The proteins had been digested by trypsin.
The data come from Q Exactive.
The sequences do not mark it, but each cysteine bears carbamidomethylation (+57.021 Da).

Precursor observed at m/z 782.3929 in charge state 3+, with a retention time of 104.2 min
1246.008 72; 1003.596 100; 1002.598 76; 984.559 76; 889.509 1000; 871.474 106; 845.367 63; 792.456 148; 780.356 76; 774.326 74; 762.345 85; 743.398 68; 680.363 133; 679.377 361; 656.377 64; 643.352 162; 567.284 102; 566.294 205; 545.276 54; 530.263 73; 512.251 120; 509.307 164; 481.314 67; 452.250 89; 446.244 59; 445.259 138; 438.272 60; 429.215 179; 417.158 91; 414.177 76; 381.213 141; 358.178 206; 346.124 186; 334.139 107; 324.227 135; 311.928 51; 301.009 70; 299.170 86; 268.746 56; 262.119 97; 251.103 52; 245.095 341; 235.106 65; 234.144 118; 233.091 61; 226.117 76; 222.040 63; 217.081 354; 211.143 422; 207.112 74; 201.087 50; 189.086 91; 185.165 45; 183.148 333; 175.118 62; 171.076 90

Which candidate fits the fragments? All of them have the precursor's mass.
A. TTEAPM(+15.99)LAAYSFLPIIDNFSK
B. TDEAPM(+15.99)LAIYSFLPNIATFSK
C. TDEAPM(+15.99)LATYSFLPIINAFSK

It is C, TDEAPM(+15.99)LATYSFLPIINAFSK.

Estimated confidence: high, 99%
Annotated peaks:
234.144  y2+ +SK
381.213  y3+ +F
452.250  y4+ +A
566.294  y5+ +N
679.377  y6+ +I
792.456  y7+ +I
889.509  y8+ +P
445.259  y8++
1002.598  y9+ +L
217.081  b2+ +TD
346.124  b3+ +E
417.158  b4+ +A
774.326  b7+ +PM(+15.99)L
845.367  b8+ +A
189.086  a2+
183.148  int(LP-CO)
201.087  int(EA)
207.112  int(SF-CO)
211.143  int(LP)
233.091  int(YS-H2O)
235.106  int(SF)
245.095  int(PM(+15.99))
251.103  int(YS)
299.170  int(INA)
324.227  int(LPI)
358.178  int(PM(+15.99)L)
429.215  int(APM(+15.99)L)
438.272  int(PIIN)
509.307  int(PIINA)
530.263  int(PM(+15.99)LAT)
656.377  int(PIINAF)